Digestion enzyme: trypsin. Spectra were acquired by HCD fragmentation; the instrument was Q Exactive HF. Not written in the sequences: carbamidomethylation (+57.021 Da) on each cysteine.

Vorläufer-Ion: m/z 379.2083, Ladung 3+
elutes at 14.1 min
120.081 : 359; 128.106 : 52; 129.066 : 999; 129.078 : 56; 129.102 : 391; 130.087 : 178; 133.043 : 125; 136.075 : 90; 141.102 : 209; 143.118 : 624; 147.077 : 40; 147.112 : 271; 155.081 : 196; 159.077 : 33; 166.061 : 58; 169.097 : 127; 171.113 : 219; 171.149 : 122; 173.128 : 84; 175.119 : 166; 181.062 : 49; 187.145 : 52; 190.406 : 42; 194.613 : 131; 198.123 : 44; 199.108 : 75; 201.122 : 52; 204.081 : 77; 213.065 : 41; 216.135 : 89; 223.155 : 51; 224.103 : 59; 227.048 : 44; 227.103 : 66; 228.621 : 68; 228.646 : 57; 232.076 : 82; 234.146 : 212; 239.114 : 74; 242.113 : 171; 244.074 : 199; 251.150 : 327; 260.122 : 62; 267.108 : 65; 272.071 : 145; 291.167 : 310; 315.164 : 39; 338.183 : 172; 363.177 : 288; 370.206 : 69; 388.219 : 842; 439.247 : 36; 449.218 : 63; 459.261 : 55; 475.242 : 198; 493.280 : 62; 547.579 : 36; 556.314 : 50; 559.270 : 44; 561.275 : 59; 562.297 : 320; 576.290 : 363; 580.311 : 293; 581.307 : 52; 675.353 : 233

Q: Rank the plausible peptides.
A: LHELSPAPGSK
Certainty: 99%
Other possibilities: none in contention

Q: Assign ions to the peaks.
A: y1 = 147.112; y2 = 234.146; y3 = 291.167; y4 = 388.219; y4++ = 194.613; y5 = 459.261; y6 = 556.314; b2 = 251.150; b4 = 493.280; b5 = 580.311; y1-H2O = 129.102; y1-NH3 = 130.087; y2-H2O = 216.135; y4-H2O = 370.206; b5-H2O = 562.297; a2 = 223.155; int. PGS-H2O = 224.103; int. PGS = 242.113